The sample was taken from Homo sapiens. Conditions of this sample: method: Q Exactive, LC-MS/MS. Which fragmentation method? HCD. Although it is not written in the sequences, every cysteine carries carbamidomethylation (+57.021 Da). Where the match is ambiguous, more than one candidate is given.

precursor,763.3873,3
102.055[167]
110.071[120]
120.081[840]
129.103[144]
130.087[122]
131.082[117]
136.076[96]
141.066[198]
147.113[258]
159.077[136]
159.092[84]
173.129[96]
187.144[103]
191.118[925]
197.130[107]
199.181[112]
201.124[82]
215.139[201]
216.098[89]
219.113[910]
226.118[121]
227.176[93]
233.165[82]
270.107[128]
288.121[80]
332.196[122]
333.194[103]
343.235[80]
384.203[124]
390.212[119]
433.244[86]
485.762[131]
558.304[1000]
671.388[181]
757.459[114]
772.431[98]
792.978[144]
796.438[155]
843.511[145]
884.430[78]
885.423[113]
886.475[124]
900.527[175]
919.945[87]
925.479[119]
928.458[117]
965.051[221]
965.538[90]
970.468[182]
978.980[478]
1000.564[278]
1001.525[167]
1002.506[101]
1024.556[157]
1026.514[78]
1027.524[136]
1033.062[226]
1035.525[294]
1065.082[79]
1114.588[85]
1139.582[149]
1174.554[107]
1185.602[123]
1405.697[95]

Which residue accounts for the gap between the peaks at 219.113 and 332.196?
That is a gap of 113.083, so it matches leucine or isoleucine (L/I) (residue mass 113.084).

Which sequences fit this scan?
AFITAQNHGYALDNTLPAGWK - near certain, 99%

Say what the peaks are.
147.113 [y1], 333.194 [y2], 390.212 [y3], 558.304 [y5], 671.388 [y6], 772.431 [y7], 886.475 [y8], 1114.588 [y10], 1405.697 [y13], 928.458 [y17++], 978.980 [y18++], 1035.525 [y19++], 219.113 [b2], 332.196 [b3], 433.244 [b4], 1174.554 [b11], 129.103 [y1-H2O], 130.087 [y1-NH3], 884.430 [y16-NH3++], 919.945 [y17-NH3++], 970.468 [y18-NH3++], 1026.514 [y19-H2O++], 191.118 [a2], 187.144 [int(IT-CO)], 197.130 [int(IT-H2O)], 215.139 [int(IT)], 216.098 [int(NT)], 226.118 [int(PAG)], 110.071 [imm H], 120.081 [imm F], 136.076 [imm Y], 159.092 [imm W]

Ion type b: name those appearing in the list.
b2, b3, b4 and b11.

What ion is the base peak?
mz=558.304; ion=y5; description=the last 5 residues (PAGWK), charge 1+

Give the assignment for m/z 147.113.
The identity of the m/z 147.113 peak is y1: the last residue (K), charge 1+.

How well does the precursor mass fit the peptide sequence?
The expected m/z is 763.3868, making the error +0.7 ppm.